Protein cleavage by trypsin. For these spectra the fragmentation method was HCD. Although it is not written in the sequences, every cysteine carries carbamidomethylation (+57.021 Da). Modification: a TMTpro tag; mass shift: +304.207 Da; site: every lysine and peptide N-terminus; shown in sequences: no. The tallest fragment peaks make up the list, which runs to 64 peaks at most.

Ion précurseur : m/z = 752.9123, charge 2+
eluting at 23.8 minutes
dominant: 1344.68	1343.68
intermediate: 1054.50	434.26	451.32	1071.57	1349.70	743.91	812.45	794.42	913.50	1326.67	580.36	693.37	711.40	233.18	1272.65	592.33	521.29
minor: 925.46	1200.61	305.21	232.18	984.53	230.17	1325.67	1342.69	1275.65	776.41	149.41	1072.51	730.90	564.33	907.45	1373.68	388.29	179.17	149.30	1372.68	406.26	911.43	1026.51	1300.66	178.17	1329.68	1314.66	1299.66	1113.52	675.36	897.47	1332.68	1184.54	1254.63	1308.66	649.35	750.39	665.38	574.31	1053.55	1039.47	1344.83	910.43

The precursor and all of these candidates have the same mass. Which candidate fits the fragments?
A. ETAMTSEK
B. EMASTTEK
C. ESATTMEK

C, sequence ESATTMEK.

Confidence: 0.99
Assigned peaks:
y1+ 451.32
y2+ 580.36
y3+ 711.40
y4+ 812.45
y5+ 913.50
y6+ 984.53
y7+ 1071.57
b1+ 434.26
b2+ 521.29
b3+ 592.33
b4+ 693.37
b5+ 794.42
b6+ 925.46
b7+ 1054.50
y7-H2O+ 1053.55
b3-H2O+ 574.31
b4-H2O+ 675.36
b5-H2O+ 776.41
b6-H2O+ 907.45
a1+ 406.26
a3+ 564.33
a4+ 665.38
a6+ 897.47
a7+ 1026.51
precursor-H2O++ 743.91
intact tag 305.21